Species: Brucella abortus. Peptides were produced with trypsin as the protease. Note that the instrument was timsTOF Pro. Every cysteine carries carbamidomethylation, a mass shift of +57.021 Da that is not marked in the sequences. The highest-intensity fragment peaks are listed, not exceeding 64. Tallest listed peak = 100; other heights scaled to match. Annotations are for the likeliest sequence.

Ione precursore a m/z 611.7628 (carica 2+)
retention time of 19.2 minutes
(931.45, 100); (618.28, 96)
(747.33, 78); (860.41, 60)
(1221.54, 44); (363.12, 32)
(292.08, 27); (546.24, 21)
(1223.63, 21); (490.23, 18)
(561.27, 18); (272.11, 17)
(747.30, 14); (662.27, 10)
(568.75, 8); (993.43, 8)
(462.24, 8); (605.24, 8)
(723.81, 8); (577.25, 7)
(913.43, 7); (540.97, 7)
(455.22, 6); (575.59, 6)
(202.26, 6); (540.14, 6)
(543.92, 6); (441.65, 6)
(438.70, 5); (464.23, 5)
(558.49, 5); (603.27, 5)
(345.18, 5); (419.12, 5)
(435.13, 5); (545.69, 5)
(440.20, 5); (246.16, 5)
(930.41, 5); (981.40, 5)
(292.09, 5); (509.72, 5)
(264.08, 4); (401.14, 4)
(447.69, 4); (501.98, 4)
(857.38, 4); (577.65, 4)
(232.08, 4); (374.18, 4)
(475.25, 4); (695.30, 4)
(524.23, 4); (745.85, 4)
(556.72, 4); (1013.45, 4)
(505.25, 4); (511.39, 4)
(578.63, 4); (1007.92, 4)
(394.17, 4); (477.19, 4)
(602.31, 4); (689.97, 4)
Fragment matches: 246.16 (y2 +AR), 490.23 (y4 +ED), 561.27 (y5 +A), 618.28 (y6 +G), 747.33 (y7 +E), 860.41 (y8 +L), 931.45 (y9 +A), 546.24 (y10++ +C), 292.08 (b2 +MC), 363.12 (b3 +A), 605.24 (b5 +LE), 662.27 (b6 +G), 913.43 (y9-H2O), 577.25 (a5), 232.08 (int. CA)
Putative IDs:
* MCALEGAEDAR | confident
Elemental formula: C47H79N15O19S2; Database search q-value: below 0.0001; From protein: O-succinylhomoserine sulfhydrylase (metZ, Q57F53); Neutral mass: 1221.511 Da; Order not fixed by the main ion series: E8-D9, A10-R11